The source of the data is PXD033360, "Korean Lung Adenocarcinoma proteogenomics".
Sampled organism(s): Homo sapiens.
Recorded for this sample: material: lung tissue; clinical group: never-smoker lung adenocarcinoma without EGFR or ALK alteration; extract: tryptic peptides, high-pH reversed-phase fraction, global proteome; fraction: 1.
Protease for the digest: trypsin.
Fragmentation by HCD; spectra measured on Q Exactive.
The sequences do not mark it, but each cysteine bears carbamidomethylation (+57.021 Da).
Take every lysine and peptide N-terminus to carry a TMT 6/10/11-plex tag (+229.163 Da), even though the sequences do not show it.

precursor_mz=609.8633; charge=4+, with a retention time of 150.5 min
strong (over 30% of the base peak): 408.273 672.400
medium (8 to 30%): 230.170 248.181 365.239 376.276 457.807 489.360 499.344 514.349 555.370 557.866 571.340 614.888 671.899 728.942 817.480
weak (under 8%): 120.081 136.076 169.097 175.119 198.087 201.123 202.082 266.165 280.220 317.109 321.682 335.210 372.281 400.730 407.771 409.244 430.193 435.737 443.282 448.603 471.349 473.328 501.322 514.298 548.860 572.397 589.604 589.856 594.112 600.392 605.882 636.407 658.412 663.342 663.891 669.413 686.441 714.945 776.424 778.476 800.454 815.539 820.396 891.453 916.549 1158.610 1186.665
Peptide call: KLDVLSNDLVM[Oxidation]NMLK
Reliability: 0.65
Lower-ranked matches: KLDVLSNDLVMNM[Oxidation]LK (0.25)
Organism: Homo sapiens
Assignments, taking the likeliest candidate: 201.123 (internal LS); 202.082 (internal SN); 230.170 (whole tag); 317.109 (internal SND); 376.276 (y1); 408.273 (b3++); 430.193 (internal LSND); 457.807 (b4++); 471.349 (y2-H2O); 489.360 (y2); 514.349 (b5++); 548.860 (b6-H2O++); 557.866 (b6++); 605.882 (b7-H2O++); 614.888 (b7++); 663.891 (b8-NH3++); 672.400 (b8++); 728.942 (b9++); 778.476 (b10++); 815.539 (b3); 817.480 (y5-CH4SO); 916.549 (y6-CH4SO)